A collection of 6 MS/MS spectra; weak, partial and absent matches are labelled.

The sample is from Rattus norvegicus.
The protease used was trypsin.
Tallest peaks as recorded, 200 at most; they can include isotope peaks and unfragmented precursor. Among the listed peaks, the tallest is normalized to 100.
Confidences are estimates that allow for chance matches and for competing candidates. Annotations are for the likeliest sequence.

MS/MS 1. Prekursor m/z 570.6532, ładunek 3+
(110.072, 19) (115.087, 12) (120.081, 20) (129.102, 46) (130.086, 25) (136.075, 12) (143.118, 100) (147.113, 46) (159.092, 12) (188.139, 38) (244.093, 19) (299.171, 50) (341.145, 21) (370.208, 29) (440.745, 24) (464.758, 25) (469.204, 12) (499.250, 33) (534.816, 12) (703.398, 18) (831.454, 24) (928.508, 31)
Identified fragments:
  147.113 y1 +K
  703.398 y6
  831.454 y7 +Q
  928.508 y8 +P
  464.758 y8^2
  299.171 b2 +(cam)-LQ
  370.208 b3 +A
  499.250 b4 +E
  129.102 y1-H2O
  130.086 y1-NH3
  143.118 a1
  244.093 int QD
  341.145 int PQD
  469.204 int PQDQ
Shortlist: {"(cam)-LQAELGIPQDQISIK": "75%", "something unlisted": "25%"}
Neutral mass: 1708.938 Da

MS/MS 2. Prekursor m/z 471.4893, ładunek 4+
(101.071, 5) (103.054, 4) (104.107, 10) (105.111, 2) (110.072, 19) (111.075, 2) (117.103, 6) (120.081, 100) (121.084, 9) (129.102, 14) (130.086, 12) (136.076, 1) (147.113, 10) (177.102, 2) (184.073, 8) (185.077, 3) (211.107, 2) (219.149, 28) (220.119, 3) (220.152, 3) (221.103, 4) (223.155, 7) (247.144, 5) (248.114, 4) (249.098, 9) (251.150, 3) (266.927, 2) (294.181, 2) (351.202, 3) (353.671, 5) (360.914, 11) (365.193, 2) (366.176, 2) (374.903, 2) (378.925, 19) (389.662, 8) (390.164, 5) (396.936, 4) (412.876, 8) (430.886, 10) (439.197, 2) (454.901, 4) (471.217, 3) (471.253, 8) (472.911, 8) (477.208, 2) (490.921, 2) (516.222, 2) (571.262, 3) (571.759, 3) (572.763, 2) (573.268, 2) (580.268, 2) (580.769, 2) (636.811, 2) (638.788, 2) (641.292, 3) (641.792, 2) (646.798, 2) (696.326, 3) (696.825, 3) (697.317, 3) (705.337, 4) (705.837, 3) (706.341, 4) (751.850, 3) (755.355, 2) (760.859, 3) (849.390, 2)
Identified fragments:
  147.113 y1 +K
  294.181 y2 +F
  351.202 y3 +G
  580.268 y10^2
  636.811 y11^2 +I
  705.337 y12^2 +H
  247.144 b2 +VF
  439.197 b7^2
  129.102 y1-H2O
  130.086 y1-NH3
  571.262 y10-H2O^2
  696.825 y12-NH3^2
  760.859 y13-NH3^2
  219.149 a2
  223.155 int HI-CO
  251.150 int HI
  365.193 int VQH
  101.071 imm. Q
  110.072 imm. H
  120.081 imm. F
  111.075 imm. H+i
  121.084 imm. F+i
  220.152 a2+i
  571.759 y10-H2O^2+i
  580.769 y10^2+i
  705.837 y12^2+i
  706.341 y12^2+2i
Shortlist: {"VFVQHIDVLENSLGFK plus a calcium ion in place of two protons (+37.947 Da), site not determined": "90%"}
Neutral mass: 1881.928 Da

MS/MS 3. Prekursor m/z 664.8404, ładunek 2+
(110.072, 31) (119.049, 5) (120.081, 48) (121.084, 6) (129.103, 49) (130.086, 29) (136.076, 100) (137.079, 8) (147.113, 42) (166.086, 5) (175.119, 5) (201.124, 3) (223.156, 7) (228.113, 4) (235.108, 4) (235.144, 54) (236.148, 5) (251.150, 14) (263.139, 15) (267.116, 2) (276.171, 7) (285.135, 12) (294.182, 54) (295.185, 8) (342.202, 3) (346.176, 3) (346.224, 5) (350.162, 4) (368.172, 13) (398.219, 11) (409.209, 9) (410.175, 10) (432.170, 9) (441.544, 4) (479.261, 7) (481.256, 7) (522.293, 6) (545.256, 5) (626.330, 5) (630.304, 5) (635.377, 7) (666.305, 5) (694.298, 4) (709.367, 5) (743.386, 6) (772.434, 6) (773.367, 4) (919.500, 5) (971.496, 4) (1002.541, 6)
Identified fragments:
  147.113 y1 +K
  294.182 y2 +F
  409.209 y3 +N(deam)
  522.293 y4 +I
  635.377 y5 +L
  772.434 y6 +H
  919.500 y7 +F
  263.139 b2 +YV
  410.175 b3 +M(ox)
  694.298 b5 +FH
  129.103 y1-H2O
  130.086 y1-NH3
  276.171 y2-H2O
  1002.541 y8-CH4SO
  346.176 b3-CH4SO
  630.304 b5-CH4SO
  743.386 b6-CH4SO
  971.496 b8-CH4SO
  235.144 a2
  666.305 a5
  223.156 int HL-CO
  251.150 int HL
  285.135 int FH
  342.202 int LIN(deam)
  398.219 int FHL
  432.170 int M(ox)FH
  479.261 int HLIN(deam)
  545.256 int M(ox)FHL
  110.072 imm. H
  120.081 imm. F
  136.076 imm. Y
  121.084 imm. F+i
  137.079 imm. Y+i
  236.148 a2+i
  295.185 y2+i
Shortlist: {"YVM(ox)FHLIN(deam)FK": "99%"}
Mods: oxidation on M3 and deamidation on N8 | Bonds covered: 8 of 9 | Neutral mass: 1327.666 Da

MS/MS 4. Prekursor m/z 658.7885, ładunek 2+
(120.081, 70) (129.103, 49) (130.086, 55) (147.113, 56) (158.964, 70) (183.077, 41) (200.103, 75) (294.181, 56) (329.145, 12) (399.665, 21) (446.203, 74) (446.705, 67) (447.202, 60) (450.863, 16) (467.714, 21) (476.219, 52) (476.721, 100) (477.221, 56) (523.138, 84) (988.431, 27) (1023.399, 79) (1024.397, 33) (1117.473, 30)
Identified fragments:
  147.113 y1 +K
  294.181 y2 +F
  988.431 y8
  1117.473 y9 +E
  200.103 b2 +AQ
  329.145 b3 +E
  1023.399 b9
  129.103 y1-H2O
  130.086 y1-NH3
  183.077 b2-NH3
  120.081 imm. F
  1024.397 b9+i
Shortlist: {"AQEIDQSNDFK + a sodium ion in place of a proton (+21.982 Da) (site open)": "40%", "something unlisted": "60%"}
Neutral mass: 1315.562 Da

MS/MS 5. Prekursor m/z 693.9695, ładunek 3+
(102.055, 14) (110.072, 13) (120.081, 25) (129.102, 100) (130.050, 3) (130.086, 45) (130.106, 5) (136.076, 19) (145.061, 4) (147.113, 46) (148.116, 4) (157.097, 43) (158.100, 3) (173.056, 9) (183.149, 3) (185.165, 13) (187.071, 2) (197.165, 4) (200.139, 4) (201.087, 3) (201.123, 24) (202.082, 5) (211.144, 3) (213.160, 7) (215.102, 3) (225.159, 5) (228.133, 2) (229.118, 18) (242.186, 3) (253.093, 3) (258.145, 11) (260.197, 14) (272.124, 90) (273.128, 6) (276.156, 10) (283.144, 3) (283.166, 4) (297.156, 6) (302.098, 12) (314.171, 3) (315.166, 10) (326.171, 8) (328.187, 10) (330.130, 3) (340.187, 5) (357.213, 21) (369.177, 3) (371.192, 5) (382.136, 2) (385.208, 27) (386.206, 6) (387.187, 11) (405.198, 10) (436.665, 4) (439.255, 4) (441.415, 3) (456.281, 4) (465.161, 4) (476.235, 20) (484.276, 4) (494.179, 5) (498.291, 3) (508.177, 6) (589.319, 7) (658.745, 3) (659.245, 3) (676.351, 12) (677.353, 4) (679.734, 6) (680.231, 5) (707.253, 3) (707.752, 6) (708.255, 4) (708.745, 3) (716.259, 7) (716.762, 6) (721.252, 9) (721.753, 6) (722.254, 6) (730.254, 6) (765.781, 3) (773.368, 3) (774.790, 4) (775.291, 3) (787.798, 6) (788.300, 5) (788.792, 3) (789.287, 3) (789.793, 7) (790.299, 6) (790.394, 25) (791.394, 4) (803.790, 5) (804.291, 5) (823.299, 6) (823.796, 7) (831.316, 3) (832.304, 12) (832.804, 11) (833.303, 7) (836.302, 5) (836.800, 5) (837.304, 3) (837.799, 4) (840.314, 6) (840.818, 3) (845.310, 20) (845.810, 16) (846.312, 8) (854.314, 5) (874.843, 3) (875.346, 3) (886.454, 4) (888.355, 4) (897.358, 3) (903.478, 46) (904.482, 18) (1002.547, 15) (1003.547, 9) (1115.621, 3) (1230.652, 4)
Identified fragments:
  147.113 y1 +K
  260.197 y2 +L
  173.056 b2 +DG
  302.098 b3 +E
  465.161 b4 +Y
  508.177 b8^2
  679.734 b12^2
  730.254 b13^2 +T
  803.790 b14^2 +F
  854.314 b15^2 +T
  129.102 y1-H2O
  130.086 y1-NH3
  242.186 y2-H2O
  721.252 b13-H2O^2
  845.310 b15-H2O^2
  145.061 a2
  102.055 imm. E
  110.072 imm. H
  120.081 imm. F
  136.076 imm. Y
  130.106 y1-H2O+i
  148.116 y1+i
  680.231 b12^2+i
  721.753 b13-H2O^2+i
  722.254 b13-H2O^2+2i
  804.291 b14^2+i
  845.810 b15-H2O^2+i
  846.312 b15-H2O^2+2i
Shortlist: {"DGEYFVEHDGGNTFTILK and a calcium ion in place of two protons (+37.947 Da), position not fixed by the fragments": "90%"}
Source protein: RCG31930 (Mup4, A0A8I6A4R9) | Neutral mass: 2078.887 Da

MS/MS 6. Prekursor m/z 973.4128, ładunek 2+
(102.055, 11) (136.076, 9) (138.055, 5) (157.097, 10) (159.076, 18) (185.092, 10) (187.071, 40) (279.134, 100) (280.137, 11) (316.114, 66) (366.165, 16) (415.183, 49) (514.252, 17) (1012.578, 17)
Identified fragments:
  279.134 y2 +PY
  366.165 y3 +S
  187.071 b2 +DA
  316.114 b3 +E
  415.183 b4 +V
  514.252 b5 +V
  159.076 a2
  157.097 int SP-CO
  185.092 int SP
  102.055 imm. E
  136.076 imm. Y
  280.137 y2+i
Shortlist: {"DAEVVLC(cam)GGTESM(ox)SQSPY": "90%"}
Mods: carbamidomethylation on C7 and oxidation on M13 | Bonds covered: 6 of 17 | Source protein: 3-ketoacyl-CoA thiolase, mitochondrial (Acaa2, P13437) | Neutral mass: 1944.811 Da | Cleavage: one end was not made by the enzyme